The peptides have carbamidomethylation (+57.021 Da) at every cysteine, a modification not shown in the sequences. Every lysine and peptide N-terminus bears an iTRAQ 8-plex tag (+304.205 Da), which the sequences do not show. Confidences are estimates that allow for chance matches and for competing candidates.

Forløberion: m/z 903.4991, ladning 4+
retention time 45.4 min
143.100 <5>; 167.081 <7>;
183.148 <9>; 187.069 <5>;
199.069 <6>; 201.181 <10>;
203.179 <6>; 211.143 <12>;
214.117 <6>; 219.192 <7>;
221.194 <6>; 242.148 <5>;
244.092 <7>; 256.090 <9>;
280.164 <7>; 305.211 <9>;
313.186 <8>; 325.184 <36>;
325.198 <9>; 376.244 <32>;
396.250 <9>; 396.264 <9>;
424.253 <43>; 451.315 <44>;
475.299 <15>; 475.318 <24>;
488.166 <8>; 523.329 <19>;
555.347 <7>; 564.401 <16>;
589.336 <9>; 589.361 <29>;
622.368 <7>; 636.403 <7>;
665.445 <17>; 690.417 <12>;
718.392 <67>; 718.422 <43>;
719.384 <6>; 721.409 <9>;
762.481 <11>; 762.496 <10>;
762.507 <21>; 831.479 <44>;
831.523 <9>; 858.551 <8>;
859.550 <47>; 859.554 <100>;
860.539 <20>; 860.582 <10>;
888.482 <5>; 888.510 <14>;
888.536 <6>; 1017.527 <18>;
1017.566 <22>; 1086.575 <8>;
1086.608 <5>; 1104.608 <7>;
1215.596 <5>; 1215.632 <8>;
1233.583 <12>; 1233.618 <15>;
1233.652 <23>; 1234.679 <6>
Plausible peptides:
1. AVNEIGESEPSLPLNVVIQDDEVPPTIK: fairly high, 90%
Mass error: +1.9 ppm; Bond coverage: 13 of 27; Protein: Titin (TTN, A0ABI8A553); Residues: 17514-17541; Protein's organism: Felis catus; Precursor neutral mass: 3609.967 Da; Order not shown by the fragments: S8-E9, P10-V23
Peak labels:
* 183.148 = internal-LP-CO
* 211.143 = internal-LP
* 214.117 = internal-VN
* 242.148 = internal-IQ
* 244.092 = internal-NE
* 305.211 = intact tag
* 313.186 = internal-NVV
* 325.184 = internal-PLN
* 376.244 = b1
* 424.253 = internal-PLNV
* 451.315 = y1
* 475.318 = b2
* 564.401 = y2
* 589.361 = b3
* 636.403 = internal-PLNVVI
* 665.445 = y3
* 718.392 = b4
* 762.507 = y4
* 831.479 = b5
* 859.554 = y5
* 888.510 = b6
* 1017.566 = b7
* 1086.575 = b8-H2O
* 1215.632 = b9-H2O
* 1233.618 = b9

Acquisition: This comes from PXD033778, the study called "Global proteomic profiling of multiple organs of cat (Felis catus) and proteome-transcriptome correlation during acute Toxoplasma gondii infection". Taxon: Felis catus. Sample conditions: time: 7 days post-infection. Protein digestion was performed with trypsin. The data come from TripleTOF 5600.